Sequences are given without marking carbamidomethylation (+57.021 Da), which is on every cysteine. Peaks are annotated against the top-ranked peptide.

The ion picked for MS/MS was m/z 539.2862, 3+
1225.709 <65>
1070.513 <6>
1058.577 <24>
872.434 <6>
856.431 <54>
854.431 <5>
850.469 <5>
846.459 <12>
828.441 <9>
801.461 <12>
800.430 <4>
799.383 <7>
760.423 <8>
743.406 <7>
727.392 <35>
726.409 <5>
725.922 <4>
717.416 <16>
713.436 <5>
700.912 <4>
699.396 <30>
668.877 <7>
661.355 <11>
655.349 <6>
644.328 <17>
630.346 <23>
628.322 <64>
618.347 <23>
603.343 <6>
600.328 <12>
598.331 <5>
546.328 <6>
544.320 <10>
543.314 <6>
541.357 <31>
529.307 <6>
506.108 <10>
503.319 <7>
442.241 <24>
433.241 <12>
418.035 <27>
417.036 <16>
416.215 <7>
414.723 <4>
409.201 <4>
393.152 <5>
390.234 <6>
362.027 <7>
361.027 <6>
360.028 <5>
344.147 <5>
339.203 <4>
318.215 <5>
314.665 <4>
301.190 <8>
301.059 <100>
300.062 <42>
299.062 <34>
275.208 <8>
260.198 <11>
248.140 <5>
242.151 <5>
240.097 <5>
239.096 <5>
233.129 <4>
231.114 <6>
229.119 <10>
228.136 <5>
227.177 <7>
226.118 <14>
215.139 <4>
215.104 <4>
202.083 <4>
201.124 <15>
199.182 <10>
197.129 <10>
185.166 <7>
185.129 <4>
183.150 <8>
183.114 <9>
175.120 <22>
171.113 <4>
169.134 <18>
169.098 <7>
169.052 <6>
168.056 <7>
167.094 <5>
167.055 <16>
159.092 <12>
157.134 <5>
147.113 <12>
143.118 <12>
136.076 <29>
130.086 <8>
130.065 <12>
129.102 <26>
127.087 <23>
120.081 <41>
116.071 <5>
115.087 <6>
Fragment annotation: 129.102 y1-H2O, 130.086 y1-NH3, 147.113 y1, 159.092 immonium W, 301.190 y2-NH3, 314.665 b5^2+, 318.215 y2, 344.147 EVD internal, 416.215 y3-NH3, 433.241 y3, 442.241 b4, 546.328 y4, 600.328 a5, 628.322 b5, 644.328 y5-NH3, 661.355 y5, 699.396 a6, 727.392 b6, 760.423 y6, 828.441 a7, 856.431 b7, 872.434 y7-NH3
Top hit: GRVEWVEVDLDK[Carbamyl]K (very likely, 90%)
PTMs: carbamylation on K12
Chemical formula: C71H114N20O23
Calculated monoisotopic mass: 1614.8366 Da
Precursor error: +0.1 ppm
Intensity explained: 28%
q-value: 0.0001
From protein: Small ribosomal subunit protein uS4 (rpsD, O52759)
Residues: 166-178
Neutral mass: 1614.837 Da
Stretches of unproven order: G1-E4

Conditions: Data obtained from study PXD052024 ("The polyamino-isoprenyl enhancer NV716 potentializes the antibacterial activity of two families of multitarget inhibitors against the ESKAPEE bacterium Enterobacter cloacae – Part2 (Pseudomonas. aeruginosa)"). The sample is from Pseudomonas aeruginosa BWHPSA046. Recorded for this sample: strain: PAO1; material: total cell lysate; extract: streptavidin enrichment of desthiobiotin-clicked proteins. Enzyme used for proteolysis: trypsin. Source instrument: Q Exactive Plus. Fragments with a clear isotope pattern were recalculated as singly charged ions.